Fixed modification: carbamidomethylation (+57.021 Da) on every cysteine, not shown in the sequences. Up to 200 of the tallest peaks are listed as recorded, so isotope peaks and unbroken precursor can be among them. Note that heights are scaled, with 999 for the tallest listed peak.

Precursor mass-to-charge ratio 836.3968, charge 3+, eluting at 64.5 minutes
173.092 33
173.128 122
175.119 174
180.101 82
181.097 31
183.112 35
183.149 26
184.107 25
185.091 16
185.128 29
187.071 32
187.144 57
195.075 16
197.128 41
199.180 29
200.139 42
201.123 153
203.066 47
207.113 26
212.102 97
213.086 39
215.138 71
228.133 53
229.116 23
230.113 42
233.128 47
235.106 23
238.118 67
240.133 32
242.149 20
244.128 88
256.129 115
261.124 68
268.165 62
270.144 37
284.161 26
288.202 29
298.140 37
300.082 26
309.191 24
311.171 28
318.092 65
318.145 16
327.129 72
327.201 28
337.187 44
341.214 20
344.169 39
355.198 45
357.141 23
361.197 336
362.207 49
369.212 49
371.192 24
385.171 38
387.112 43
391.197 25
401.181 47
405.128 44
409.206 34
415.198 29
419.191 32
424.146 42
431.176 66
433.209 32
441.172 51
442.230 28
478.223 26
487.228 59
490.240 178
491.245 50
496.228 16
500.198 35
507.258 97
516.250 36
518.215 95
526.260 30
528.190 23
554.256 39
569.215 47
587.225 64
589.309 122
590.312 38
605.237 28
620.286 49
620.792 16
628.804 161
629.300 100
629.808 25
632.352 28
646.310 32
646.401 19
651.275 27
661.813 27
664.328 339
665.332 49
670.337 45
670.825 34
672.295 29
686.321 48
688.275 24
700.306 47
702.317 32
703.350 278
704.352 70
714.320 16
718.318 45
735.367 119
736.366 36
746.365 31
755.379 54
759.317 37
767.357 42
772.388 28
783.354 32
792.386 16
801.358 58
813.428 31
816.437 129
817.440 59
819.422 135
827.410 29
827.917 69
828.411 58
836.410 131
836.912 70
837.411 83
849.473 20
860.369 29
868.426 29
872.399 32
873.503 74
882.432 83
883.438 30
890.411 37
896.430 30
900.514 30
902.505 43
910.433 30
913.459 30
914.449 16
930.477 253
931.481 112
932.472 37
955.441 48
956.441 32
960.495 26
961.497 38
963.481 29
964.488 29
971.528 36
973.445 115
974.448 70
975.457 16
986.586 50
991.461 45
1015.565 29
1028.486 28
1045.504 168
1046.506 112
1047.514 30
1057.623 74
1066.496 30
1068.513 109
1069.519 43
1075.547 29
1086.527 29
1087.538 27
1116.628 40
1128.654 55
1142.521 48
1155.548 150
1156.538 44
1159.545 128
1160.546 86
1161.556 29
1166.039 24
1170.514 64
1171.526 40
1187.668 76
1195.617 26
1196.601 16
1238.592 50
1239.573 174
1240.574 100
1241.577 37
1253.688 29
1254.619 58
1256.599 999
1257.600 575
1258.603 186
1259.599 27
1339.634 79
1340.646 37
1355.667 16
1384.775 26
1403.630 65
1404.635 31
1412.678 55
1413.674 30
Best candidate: LSDDSSLTATLM(+15.99)PNDNLNVEWR (high, 99%)
PTMs: oxidation on M12 | Precursor error: +1.6 ppm | Share of listed intensity explained: 57% | Observed mass: 2506.169 Da | Stretches of unproven order: L1-S2, T8-A9
Peak assignments:
ion	m/z
y1	175.12
y2	361.20
y3	490.24
y4	589.31
y5	703.35
y6	816.44
y7	930.48
y8	1045.50
y9	1159.55
y10	1256.60
y10^2+	628.80
y11	1403.63
y11^2+	702.32
b2	201.12
b4	431.18
b6	605.24
b7	718.32
b9	890.41
b10	991.46
y2-17	344.17
y5-17	686.32
y7-17	913.46
y8-17	1028.49
y9-17	1142.52
y10-18	1238.59
y10-17	1239.57
y10-17^2+	620.29
y11-64	1339.63
b2-18	183.11
b3-18	298.14
b5-18	500.20
b6-18	587.23
b7-18	700.31
b8-18	801.36
b9-18	872.40
b10-18	973.45
b11-18	1086.53
a2	173.13
internal TA	173.09
internal PN-28	184.11
internal LT-28	187.14
internal LT-18	197.13
internal NL-28	200.14
internal SD	203.07
internal PN	212.10
internal LT	215.14
internal NL	228.13
internal VE	229.12
internal LM(+15.99)	261.12
internal SDD-18	300.08
internal SDD	318.09
internal PND	327.13
internal LNV	327.20
internal VEW	415.20
internal ATLM(+15.99)	433.21
internal PNDN	441.17
internal PNDNL	554.26
y3 isotope	491.25
y4 isotope	590.31
y10-17^2+ isotope	620.79
y10^2+ isotope	629.30
y5 isotope	704.35
y6 isotope	817.44
y7 isotope	931.48
b10-18 isotope	974.45
b10-18 2nd isotope	975.46
y8 isotope	1046.51
y8 2nd isotope	1047.51
b11-18 isotope	1087.54
y9 isotope	1160.55
y9 2nd isotope	1161.56
y10-17 isotope	1240.57
y10-17 2nd isotope	1241.58
y10 isotope	1257.60
y10 2nd isotope	1258.60
y10 3rd isotope	1259.60
y11-64 isotope	1340.65
y11 isotope	1404.64

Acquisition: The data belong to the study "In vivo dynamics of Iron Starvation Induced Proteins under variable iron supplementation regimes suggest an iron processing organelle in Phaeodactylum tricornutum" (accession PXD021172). Organism: Phaeodactylum tricornutum. Peptides were produced with trypsin as the protease. Analysis was carried out on Q Exactive Plus.